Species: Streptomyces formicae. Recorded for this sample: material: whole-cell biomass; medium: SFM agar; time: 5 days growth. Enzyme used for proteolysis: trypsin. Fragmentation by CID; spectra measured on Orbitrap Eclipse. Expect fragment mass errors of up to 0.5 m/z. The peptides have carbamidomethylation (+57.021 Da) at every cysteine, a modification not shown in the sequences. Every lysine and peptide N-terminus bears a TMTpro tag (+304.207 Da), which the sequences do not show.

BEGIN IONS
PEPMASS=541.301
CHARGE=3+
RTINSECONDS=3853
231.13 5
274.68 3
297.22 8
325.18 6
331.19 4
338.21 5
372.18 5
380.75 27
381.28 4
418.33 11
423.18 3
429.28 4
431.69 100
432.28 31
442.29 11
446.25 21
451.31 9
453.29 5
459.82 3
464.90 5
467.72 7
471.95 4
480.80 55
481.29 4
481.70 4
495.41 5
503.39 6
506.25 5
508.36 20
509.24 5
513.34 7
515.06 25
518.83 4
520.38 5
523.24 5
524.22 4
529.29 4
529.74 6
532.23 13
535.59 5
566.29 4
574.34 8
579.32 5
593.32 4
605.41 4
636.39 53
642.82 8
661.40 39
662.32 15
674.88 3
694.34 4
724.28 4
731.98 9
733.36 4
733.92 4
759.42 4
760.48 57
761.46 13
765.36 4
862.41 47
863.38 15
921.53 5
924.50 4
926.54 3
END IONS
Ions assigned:
m/z 338.21: y_2
m/z 380.75: b_5++
m/z 431.69: y_7++
m/z 481.29: y_8++
m/z 566.29: y_4
m/z 574.34: y_10++
m/z 661.40: b_4
m/z 662.32: b_4 isotope
m/z 694.34: y_5
m/z 760.48: b_5
m/z 761.46: b_5 isotope
m/z 765.36: y_6
m/z 862.41: y_7
m/z 863.38: y_7 isotope
Leading candidate: GLADVPAQEVYR [99%]
Modified residues: only the fixed ones | Formula: C66[13C]7H117N17[15N]2O22 | Explained intensity: 44% | Cleavages seen: 7 of 11 | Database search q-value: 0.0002 | Protein: site-specific DNA-methyltransferase (adenine-specific) (KY5_6035, A0A291QHY2) | Residues: 298-309 | Taxon: Streptomyces formicae | Precursor neutral mass: 1620.881 Da | Order not shown by the fragments: G1-L2, A3-D4, E9-V10, Y11-R12